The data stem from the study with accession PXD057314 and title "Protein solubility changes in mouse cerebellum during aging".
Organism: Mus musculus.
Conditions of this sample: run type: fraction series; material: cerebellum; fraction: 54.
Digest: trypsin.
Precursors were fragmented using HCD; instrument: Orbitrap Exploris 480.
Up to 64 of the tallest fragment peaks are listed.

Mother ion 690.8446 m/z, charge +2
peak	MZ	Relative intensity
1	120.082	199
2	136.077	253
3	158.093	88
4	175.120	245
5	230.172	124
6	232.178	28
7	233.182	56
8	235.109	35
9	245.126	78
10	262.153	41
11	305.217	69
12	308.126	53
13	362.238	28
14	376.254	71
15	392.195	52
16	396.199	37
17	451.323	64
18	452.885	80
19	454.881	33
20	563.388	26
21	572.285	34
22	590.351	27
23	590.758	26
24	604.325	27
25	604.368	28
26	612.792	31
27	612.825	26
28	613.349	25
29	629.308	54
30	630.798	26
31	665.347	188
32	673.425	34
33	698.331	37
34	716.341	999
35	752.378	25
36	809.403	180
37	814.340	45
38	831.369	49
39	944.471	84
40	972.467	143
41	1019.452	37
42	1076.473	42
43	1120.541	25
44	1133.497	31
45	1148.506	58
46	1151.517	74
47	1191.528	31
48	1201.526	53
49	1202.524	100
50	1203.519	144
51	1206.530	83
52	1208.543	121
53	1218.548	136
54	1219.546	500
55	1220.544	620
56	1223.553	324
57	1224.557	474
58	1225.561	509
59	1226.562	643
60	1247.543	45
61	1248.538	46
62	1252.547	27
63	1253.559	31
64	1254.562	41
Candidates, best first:
#1 (tmtpro)-GSTDSGYFSR, probability 0.99
Modified residues: a TMTpro tag on the N-terminus | Theoretical neutral mass: 1379.6642 Da | Explained intensity: 38% | Neutral mass: 1379.675 Da
Explained peaks:
120.08 imm(F)
136.08 imm(Y)
158.09 y1-NH3
175.12 y1
245.13 y2-NH3
262.15 y2
305.22 whole tag
308.13 internal SGY
362.24 b1
392.20 y3-NH3
572.29 y4
629.31 y5
665.35 b4
698.33 y6-H2O
716.34 y6
752.38 b5
809.40 b6
814.34 y7-NH3
831.37 y7
944.47 a7
972.47 b7
1019.45 y9